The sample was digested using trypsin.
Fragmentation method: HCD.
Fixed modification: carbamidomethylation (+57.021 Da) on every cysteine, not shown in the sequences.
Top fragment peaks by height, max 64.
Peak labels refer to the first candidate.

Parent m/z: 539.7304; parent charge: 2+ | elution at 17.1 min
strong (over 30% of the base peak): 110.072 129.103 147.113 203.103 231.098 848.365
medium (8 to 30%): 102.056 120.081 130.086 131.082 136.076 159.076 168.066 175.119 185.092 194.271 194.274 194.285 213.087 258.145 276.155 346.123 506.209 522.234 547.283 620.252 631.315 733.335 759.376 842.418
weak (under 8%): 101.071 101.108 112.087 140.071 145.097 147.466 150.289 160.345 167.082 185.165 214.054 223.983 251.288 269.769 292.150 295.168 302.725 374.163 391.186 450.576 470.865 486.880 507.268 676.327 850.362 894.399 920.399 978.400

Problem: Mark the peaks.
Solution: 147.113 = y1, 276.155 = y2, 391.186 = y3, 506.209 = y4, 620.252 = y5, 733.335 = y6, 848.365 = y7, 231.098 = b2, 346.123 = b3, 129.103 = y1-H2O, 130.086 = y1-NH3, 258.145 = y2-H2O, 213.087 = b2-H2O, 203.103 = a2, 101.108 = imm K, 102.056 = imm E

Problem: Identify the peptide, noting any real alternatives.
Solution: TEN(+0.98)LNDDEK
Probability correct: 0.99
Close rivals: none close

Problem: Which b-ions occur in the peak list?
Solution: b2 and b3.

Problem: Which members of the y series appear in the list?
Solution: y1, y2, y3, y4, y5, y6 and y7.